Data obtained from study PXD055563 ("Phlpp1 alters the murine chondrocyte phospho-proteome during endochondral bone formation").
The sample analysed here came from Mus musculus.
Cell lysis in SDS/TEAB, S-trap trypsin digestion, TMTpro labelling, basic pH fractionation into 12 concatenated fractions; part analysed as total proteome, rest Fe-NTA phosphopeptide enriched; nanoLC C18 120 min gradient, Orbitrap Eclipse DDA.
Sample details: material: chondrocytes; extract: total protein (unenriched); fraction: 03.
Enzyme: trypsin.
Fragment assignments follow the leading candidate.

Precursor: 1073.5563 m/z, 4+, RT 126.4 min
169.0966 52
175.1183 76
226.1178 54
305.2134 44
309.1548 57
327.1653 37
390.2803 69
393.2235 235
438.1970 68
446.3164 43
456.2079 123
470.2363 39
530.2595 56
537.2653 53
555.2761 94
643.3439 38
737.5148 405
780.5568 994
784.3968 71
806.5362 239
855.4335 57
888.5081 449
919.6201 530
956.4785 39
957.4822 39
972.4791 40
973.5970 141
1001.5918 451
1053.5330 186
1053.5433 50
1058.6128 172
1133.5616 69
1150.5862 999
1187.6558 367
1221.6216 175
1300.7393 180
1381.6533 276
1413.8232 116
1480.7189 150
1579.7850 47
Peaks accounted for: 1150.5862 (y(10)), 1001.5918 (b(3)), 888.5081 (b(2)), 737.5148 (b(1)), 1187.6558 (b(5)), 1381.6533 (y(12)), 393.2235 (y(3)), 1053.5330 (y(9)), 1300.7393 (b(6)), 1221.6216 (y(11)), 1058.6128 (b(4)), 1480.7189 (y(13)), 973.5970 (a(3)), 456.2079 (PAGTE internal), 1413.8232 (b(7)), 555.2761 (PAGTEV internal), 175.1183 (y(1)), 784.3968 (y(6)), 1133.5616 (y(10)-17), 855.4335 (y(7)), 530.2595 (PPTAY internal), 226.1178 (PAG internal), 169.0966 (PA internal), 1579.7850 (y(14)), 305.2134 (intact tag), 957.4822 (y(8) M+1), 956.4785 (y(8)), 643.3439 (PPTAYI internal), 327.1653 (PAGT internal)
Matches:
1) (tmtpro)-K(tmtpro)C(triox)LGELIC(cam)TLNAANVPAGTEVVC(cam)APPTAYIDFAR [0.90]
PTMs: a TMTpro tag on the N-terminus, a TMTpro tag on K1, trioxidation on C2, carbamidomethylation on C8 and carbamidomethylation on C23
Theoretical neutral mass: 4290.1984 Da
Precursor error: -0.5 ppm
Backbone bonds with an ion: 18 of 33
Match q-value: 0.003
Species: Mus musculus
Precursor neutral mass: 4290.196 Da